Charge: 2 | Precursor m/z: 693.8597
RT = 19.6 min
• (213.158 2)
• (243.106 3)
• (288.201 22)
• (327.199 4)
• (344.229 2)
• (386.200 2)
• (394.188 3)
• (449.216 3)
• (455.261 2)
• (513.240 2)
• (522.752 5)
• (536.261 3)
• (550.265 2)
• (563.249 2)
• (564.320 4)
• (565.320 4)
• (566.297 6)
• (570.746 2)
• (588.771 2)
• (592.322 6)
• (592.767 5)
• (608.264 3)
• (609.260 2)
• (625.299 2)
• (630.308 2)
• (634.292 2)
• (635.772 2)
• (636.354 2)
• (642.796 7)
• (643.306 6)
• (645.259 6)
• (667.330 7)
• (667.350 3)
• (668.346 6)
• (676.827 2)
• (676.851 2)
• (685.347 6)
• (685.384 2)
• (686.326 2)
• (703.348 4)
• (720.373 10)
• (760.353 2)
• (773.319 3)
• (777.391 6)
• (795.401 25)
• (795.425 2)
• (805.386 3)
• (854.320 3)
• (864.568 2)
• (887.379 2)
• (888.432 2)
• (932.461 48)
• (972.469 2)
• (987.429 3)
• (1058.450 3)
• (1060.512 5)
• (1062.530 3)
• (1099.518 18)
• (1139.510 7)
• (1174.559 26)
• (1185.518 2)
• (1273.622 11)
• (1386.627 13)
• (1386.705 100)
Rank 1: LVNQHQTYDLR
Chance of being right: 0.99
Modified residues: none
Calculated monoisotopic mass: 1385.7052 Da
Precursor mass error: -0.2 ppm
Intensity explained: 68%
Backbone bonds with an ion: 8 of 10
Observed mass: 1385.705 Da
Residues the ladder does not order: Y8-D9, L10-R11
Peak annotations: 213.16 is b2+, 243.11 is int. NQ, 288.20 is y2+, 327.20 is b3+, 386.20 is y3-NH3+, 455.26 is b4+, 550.27 is b9++, 566.30 is y4+, 592.32 is b5+, 667.35 is y5+, 685.35 is precursor-NH3++, 703.35 is b6-NH3+, 720.37 is b6+, 777.39 is y6-H2O+, 795.40 is y6+, 932.46 is y7+, 1060.51 is y8+, 1099.52 is b9+, 1174.56 is y9+, 1273.62 is y10+, 1386.71 is precursor+

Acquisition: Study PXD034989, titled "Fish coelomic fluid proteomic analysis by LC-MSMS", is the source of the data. The protease here was trypsin. The data come from timsTOF Pro.